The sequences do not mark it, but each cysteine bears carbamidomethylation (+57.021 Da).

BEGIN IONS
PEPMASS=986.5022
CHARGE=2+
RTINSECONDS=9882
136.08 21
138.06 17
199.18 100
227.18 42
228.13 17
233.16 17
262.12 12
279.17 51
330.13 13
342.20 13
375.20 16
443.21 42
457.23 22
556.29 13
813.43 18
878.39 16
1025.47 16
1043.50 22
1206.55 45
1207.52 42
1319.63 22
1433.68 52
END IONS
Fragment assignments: y2 at 279.17, b2 at 227.18, b3 at 342.20, b4 at 457.23, b5 at 556.29, b7 at 813.43, b9 at 1043.50, b10 at 1206.55, b11 at 1319.63, b12 at 1433.68, b9-H2O at 1025.47, a2 at 199.18, internal LN at 228.13, internal NF at 262.12, internal DDV at 330.13, internal LNF at 375.20, internal LDDV at 443.21, immonium Y at 136.08
Top candidate: ILDDVKEDDYLNFILF (confidence 99%)
Modifications: none; Molecular formula: C93H138N18O29; Calculated mass: 1970.9877 Da; Bonds covered: 10 of 15; Observed mass: 1970.990 Da; Peptide ends: one end was not made by the enzyme; Order taken from the database: K6-E7, F13-I14, L15-F16

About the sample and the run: The enzyme used for digestion was trypsin. Analysis was carried out on Q Exactive Plus.